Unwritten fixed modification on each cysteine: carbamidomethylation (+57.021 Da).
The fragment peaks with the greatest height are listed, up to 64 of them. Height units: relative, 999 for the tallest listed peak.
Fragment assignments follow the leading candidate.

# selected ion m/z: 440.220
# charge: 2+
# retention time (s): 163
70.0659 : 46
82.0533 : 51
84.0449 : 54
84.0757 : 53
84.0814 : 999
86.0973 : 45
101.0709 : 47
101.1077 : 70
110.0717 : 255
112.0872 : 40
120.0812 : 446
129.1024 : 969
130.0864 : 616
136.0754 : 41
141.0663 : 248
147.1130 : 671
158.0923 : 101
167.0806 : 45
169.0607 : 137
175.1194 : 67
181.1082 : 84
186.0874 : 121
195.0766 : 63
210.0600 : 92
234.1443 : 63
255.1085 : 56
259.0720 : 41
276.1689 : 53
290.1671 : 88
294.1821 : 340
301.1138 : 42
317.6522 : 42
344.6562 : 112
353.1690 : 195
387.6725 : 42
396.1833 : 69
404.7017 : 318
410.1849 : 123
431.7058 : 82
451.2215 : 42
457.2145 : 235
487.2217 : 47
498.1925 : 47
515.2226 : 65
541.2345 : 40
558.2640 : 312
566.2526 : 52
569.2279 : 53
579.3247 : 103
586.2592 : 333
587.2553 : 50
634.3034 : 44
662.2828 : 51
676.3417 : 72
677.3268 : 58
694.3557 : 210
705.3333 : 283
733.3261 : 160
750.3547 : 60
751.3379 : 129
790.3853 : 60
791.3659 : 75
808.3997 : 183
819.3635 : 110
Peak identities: immonium K-NH3 (84.0814), y1-H2O (129.1024), y1 (147.1130), y1-NH3 (130.0864), immonium F (120.0812), y2 (294.1821), b5 (586.2592), y6²⁺ (404.7017), a5 (558.2640), a6 (705.3333), b4 (457.2145), y5 (694.3557), y6 (808.3997), b6 (733.3261), b2-NH3 (169.0607), b2 (186.0874), y4 (579.3247), a2 (158.0923), y4²⁺ (290.1671), precursor-NH3²⁺ (431.7058), y6-NH3 (791.3659), y5-H2O (676.3417), immonium K (101.1077), y6-NH3²⁺ (396.1833), NDRE internal (515.2226), y6-H2O (790.3853), y5-NH3 (677.3268), immonium E-H2O (84.0449), b5-NH3 (569.2279), y2-H2O (276.1689), b3 (301.1138), immonium R-NH3 (112.0872)
Peptide call: ANDREFK
Est. probability: 0.99
Modifications: none
Elemental formula: C37H58N12O13
Explained intensity: 75%
Bonds covered: 6 of 6
Order not shown by the fragments: none

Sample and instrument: Organisms in this study: Caenorhabditis elegans and Homo sapiens. Digestion enzyme: trypsin. The instrument was Q Exactive HF, and the fragmentation method was HCD.